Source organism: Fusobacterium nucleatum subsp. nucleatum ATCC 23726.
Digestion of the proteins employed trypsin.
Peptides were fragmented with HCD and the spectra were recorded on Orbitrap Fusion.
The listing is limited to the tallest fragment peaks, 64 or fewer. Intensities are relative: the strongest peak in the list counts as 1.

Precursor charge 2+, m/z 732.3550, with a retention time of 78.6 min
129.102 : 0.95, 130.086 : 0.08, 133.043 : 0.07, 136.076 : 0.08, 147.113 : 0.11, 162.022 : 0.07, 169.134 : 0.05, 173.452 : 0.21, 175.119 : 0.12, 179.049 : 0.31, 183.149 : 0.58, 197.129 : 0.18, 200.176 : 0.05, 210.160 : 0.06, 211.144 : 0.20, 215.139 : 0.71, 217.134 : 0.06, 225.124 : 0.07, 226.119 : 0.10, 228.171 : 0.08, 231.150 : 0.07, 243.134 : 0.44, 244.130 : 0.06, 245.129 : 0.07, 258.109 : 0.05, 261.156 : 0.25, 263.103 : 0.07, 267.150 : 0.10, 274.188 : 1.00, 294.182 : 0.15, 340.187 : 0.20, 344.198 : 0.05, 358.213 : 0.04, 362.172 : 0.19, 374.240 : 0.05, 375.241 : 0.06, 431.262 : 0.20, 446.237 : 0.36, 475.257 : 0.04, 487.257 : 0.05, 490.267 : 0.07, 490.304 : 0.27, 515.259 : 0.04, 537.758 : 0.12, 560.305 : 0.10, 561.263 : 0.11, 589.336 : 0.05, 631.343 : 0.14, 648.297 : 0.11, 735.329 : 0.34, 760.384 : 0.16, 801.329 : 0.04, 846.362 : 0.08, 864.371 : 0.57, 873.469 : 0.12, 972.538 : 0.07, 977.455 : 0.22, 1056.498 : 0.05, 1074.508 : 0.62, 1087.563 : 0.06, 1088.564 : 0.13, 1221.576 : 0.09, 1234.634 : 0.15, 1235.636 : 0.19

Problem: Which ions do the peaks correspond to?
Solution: y(1)+ (175.119), y(2)+ (274.188), y(4)+ (446.237), y(5)+ (561.263), y(6)+ (648.297), y(7)+ (735.329), y(8)+ (864.371), y(9)+ (977.455), y(10)+ (1074.508), y(10)++ (537.758), y(11)+ (1221.576), b(2)+ (243.134), b(4)+ (487.257), y(8)-H2O+ (846.362), y(10)-H2O+ (1056.498), b(2)-H2O+ (225.124), a(2)+ (215.139), int(PI-CO) (183.149), int(PI) (211.144), int(FP-CO) (217.134), int(FP) (245.129), int(PIE) (340.187), int(IFP) (358.213)

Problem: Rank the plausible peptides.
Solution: EIFPIESSN[+0.9840]GDVR
Confidence: firm, 99%

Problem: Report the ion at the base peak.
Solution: m/z: 274.188 | Ion: y(2)+ | Description: the last 2 residues (VR), charge 1+

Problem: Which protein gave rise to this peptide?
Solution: DNA-directed RNA polymerase subunit beta (rpoB, Q8RHI6), residues 54 to 66.

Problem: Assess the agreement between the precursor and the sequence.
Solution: The theoretical m/z is 732.3543, which gives an error of +1.0 ppm.

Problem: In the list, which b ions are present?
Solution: b2 and b4.